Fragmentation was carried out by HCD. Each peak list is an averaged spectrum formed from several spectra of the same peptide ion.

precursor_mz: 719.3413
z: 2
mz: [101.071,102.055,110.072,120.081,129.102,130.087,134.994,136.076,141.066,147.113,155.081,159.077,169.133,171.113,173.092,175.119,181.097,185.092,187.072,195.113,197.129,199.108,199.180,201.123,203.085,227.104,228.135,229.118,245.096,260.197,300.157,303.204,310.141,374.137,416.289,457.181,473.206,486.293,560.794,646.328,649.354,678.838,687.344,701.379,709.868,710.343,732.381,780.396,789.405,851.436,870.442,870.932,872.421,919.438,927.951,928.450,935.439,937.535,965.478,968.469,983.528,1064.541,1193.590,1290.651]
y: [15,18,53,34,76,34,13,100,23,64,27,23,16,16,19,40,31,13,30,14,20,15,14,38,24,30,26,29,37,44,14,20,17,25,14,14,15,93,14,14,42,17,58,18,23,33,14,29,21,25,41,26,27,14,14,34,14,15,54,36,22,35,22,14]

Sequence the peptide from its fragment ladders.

The precursor has m/z 719.3413 and charge 2+, which gives a neutral mass of 1436.668 Da.

The y-ion series, read from the C-terminus, with a start of 19.018 (water plus a proton):
y1 147.113: +128.095 = K
y2 260.197: +113.084 = L/I
y4 486.293: +226.096 = a gap that could be E + P
y5 649.354: +163.061 = Y
y6 780.396: +131.042 = M
y7 851.436: +71.040 = A
y8 965.478: +114.042 = N
y9 1064.541: +99.063 = V
y10 1193.590: +129.049 = E
y11 1290.651: +97.061 = P
Between the last y ion and the whole peptide (MH+): 147.02 = M(+15.99)

b ions read from the N-terminal end; the starting point is a proton (1.007):
b2 245.096: +244.089 = a gap that could be D + E, or M(+15.99) + P
b3 374.137: +129.041 = E
b4 473.206: +99.069 = V

Partial sequence: M(+15.99)PEVNAMY[gap 226.096]LK. L is written for L/I.

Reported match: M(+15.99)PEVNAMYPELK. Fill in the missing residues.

PE weighs 226.095, for the gap of 226.096.
Its calculated mass is 1436.668 Da, and the precursor gives 1436.668.

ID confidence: high
Peak assignments:
- 147.113: y1
- 260.197: y2
- 486.293: y4
- 649.354: y5
- 780.396: y6
- 851.436: y7
- 965.478: y8
- 1064.541: y9
- 1193.590: y10
- 1290.651: y11
- 245.096: b2
- 374.137: b3
- 473.206: b4
- 129.102: y1-18
- 130.087: y1-17
- 181.097: b2-64
- 310.141: b3-64
- 687.344: prec-64^2
- 710.343: prec-18^2
- 102.055: imm. E
- 136.076: imm. Y